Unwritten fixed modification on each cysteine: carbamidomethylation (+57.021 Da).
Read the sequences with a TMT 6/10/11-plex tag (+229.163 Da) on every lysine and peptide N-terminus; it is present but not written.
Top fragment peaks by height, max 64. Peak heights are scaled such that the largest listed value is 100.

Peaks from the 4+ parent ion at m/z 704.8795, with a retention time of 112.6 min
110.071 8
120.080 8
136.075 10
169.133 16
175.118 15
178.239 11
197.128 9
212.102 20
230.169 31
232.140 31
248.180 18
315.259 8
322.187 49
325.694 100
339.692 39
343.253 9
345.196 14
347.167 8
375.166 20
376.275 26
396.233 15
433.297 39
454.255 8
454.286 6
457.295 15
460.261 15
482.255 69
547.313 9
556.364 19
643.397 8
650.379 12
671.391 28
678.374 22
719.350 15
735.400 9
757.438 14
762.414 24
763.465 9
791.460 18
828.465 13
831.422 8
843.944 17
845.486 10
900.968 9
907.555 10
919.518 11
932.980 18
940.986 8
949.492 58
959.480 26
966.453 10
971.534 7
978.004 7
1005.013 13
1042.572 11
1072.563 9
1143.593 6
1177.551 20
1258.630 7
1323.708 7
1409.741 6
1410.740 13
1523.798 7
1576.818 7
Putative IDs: {"DHPVIQPNYLSTEADIKDFR": "near certain"}
PTMs: only the fixed ones; Elemental formula: C121[13C]8H200N30[15N]2O38; Cleavages seen: 14 of 19; Protein match: Choline dehydrogenase (CHDH, A0ABI7ZAN6); Residues: 474-493; Species: Felis catus
Identified fragments: 175.118: y1 | 322.187: y2 | 907.555: y5 | 547.313: y7^2+ | 1323.708: y9 | 1410.740: y10 | 762.414: y11^2+ | 843.944: y12^2+ | 900.968: y13^2+ | 949.492: y14^2+ | 345.196: b1 | 482.255: b2 | 678.374: b4 | 339.692: b4^2+ | 791.460: b5 | 396.233: b5^2+ | 919.518: b6 | 460.261: b6^2+ | 940.986: y14-NH3^2+ | 1005.013: y15-NH3^2+ | 1576.818: b12-H2O | 650.379: a4 | 763.465: a5 | 169.133: internal PV-CO | 197.128: internal PV | 212.102: internal PN | 375.166: internal PNY | 110.071: imm H | 120.080: imm F | 136.075: imm Y | 230.169: whole tag

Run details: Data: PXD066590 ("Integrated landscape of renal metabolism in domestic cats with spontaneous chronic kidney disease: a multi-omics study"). The sample analysed here came from Felis catus. Conditions of this sample: material: kidney cortex. Cleaved with trypsin. The instrument was Orbitrap Fusion Lumos.